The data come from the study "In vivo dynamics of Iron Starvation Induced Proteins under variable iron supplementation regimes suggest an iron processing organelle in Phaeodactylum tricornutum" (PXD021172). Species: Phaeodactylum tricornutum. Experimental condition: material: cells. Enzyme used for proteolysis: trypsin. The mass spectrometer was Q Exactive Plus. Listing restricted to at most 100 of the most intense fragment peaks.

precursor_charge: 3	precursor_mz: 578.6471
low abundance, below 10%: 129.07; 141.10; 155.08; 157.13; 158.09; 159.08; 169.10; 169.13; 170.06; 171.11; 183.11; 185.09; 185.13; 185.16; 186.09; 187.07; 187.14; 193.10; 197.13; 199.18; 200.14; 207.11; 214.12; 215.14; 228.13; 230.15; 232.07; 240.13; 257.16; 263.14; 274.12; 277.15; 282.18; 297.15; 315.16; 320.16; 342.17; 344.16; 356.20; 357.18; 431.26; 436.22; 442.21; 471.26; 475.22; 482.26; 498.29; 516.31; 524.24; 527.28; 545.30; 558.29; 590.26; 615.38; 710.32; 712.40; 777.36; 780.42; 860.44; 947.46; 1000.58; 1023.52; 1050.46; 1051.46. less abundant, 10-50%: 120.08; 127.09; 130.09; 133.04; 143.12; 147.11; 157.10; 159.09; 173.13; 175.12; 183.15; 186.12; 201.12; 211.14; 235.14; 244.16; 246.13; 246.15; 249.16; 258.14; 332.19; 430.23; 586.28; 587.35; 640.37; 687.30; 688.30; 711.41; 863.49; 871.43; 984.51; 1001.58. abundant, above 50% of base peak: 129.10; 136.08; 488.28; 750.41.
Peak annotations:
  147.11 y1
  332.19 y3
  431.26 y4
  488.28 y5
  587.35 y6
  750.41 y7
  863.49 y8
  1023.52 y9
  230.15 b2
  430.23 b4
  527.28 b5
  640.37 b6
  711.41 b7
  356.20 b7++
  871.43 b8
  436.22 b8++
  984.51 b9
  129.10 y1-H2O
  130.09 y1-NH3
  257.16 y2-H2O
  258.14 y2-NH3
  315.16 y3-NH3
  471.26 y5-NH3
  214.12 internal-GVG
  282.18 internal-PLA
  320.16 internal-YVG
  342.17 internal-GVGQ
  442.21 internal-PLAC[Carbamidomethyl]
  133.04 immonium C(cam)
  136.08 immonium Y
First choice: TKAEPLAC[Carbamidomethyl]IYVGVGQK - near certain, 99%
Modified residues: carbamidomethylation on C8; Error: +0.7 ppm; Matched intensity: 47%; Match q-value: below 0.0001